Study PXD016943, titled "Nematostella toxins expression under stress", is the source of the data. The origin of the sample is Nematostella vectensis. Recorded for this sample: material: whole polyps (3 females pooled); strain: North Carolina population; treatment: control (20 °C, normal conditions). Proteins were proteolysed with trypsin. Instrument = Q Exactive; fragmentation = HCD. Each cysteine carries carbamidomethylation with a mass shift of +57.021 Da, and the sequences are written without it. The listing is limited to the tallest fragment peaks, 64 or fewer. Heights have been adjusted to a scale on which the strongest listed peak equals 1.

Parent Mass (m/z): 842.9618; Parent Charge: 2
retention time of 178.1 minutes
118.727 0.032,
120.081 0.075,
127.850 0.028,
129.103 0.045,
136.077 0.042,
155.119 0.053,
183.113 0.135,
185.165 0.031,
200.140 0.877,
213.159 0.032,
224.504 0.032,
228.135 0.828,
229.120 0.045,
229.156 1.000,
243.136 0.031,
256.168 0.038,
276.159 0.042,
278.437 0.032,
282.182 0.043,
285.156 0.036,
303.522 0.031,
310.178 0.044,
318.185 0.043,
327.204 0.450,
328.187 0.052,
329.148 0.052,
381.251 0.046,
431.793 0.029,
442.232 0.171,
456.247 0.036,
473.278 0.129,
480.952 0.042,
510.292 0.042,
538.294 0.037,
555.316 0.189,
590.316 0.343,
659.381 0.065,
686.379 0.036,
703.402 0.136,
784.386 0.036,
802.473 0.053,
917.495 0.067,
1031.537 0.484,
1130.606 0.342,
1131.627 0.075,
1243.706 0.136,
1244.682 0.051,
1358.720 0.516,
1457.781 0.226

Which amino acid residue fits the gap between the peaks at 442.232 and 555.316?
The residue matching the gap of 113.084 is leucine or isoleucine (L/I), residue mass 113.084.

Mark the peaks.
y2+ (276.16); y5+ (590.32); y6+ (703.40); y7+ (802.47); y8+ (917.50); y9+ (1031.54); y10+ (1130.61); y11+ (1243.71); y12+ (1358.72); y13+ (1457.78); b2+ (228.14); b3+ (327.20); b4+ (442.23); b5+ (555.32); y1-H2O+ (129.10); y6-NH3+ (686.38); b3-NH3+ (310.18); b5-NH3+ (538.29); a2+ (200.14); LV-CO internal (185.17); LV internal (213.16); DL internal (229.12); LE internal (243.14); LVD internal (328.19); VND internal (329.15)

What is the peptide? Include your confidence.
* NLVDLVNDVISNLEK - 99%